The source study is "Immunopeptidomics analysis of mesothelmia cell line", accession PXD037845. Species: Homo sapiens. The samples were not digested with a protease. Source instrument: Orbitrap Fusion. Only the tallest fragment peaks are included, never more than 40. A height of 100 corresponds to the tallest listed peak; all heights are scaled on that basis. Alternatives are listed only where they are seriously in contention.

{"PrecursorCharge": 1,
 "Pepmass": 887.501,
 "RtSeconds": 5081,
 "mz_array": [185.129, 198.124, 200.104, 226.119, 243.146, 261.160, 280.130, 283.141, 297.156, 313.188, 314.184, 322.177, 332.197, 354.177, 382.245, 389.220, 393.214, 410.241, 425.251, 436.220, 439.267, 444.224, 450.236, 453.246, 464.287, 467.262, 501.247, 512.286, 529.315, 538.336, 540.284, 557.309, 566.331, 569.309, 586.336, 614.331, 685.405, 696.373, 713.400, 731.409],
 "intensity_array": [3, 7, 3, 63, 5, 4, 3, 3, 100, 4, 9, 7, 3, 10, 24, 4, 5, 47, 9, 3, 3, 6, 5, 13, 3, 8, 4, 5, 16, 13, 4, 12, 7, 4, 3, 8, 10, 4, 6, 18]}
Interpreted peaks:
322.177,y3+
731.409,y7+
453.246,b5+
566.331,b6+
713.400,b7+
436.220,b5-NH3+
696.373,b7-NH3+
425.251,a5+
538.336,a6+
685.405,a7+
Candidate: GVPQALFGV
Estimated confidence: highly likely
PTMs: none | Molecular formula: C42H66N10O11 | Monoisotopic mass: 886.4913 Da | Bond coverage: 4 of 8 | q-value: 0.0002 | Source protein: Condensin complex subunit 1 (NCAPD2, Q15021) | Position in protein: 667-675 | Organism: Homo sapiens